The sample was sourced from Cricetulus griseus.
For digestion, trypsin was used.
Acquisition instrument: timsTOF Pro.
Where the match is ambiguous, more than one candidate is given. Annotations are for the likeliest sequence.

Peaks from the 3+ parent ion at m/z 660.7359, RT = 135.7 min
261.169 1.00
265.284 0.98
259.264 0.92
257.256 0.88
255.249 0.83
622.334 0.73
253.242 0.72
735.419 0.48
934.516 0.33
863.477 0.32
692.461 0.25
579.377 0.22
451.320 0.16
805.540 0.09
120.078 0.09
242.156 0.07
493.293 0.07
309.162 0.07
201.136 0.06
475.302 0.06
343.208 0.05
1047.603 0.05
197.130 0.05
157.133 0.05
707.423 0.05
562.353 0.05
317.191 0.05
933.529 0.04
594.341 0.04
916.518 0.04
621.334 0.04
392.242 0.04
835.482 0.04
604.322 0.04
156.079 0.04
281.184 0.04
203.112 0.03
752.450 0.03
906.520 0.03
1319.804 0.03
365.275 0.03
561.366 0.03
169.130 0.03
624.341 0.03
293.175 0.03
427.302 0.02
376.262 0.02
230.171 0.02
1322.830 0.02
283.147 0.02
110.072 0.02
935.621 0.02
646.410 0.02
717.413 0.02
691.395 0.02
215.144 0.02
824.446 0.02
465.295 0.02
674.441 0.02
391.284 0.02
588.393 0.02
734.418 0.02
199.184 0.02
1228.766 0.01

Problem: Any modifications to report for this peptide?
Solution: Yes, list a TMTpro tag on the N-terminus and a TMTpro tag on K12.

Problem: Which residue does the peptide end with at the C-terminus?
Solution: Lysine [K].

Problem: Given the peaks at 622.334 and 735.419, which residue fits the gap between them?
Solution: A residue mass of 113.084, that of leucine or isoleucine (L/I), matches the observed gap of 113.085.

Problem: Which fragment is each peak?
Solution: y1 +K(tmtpro) 451.320, y2 +Q 579.377, y3 +L 692.461, y4 +I 805.540, b1 +(tmtpro)-S 392.242, b2 +T 493.293, b3 +E 622.334, b4 +L 735.419, b5 +Q 863.477, b6 +A 934.516, b7 +L 1047.603, y2-H2O 561.366, y2-NH3 562.353, y8-NH3 1228.766, b3-H2O 604.322, b4-H2O 717.413, a2 465.295, a3 594.341, a4 707.423, a5 835.482, a6 906.520

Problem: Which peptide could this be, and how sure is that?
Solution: (tmtpro)-STELQALQILQK(tmtpro)
Chance of being right: 0.99

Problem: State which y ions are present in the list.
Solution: y1, y2, y3 and y4.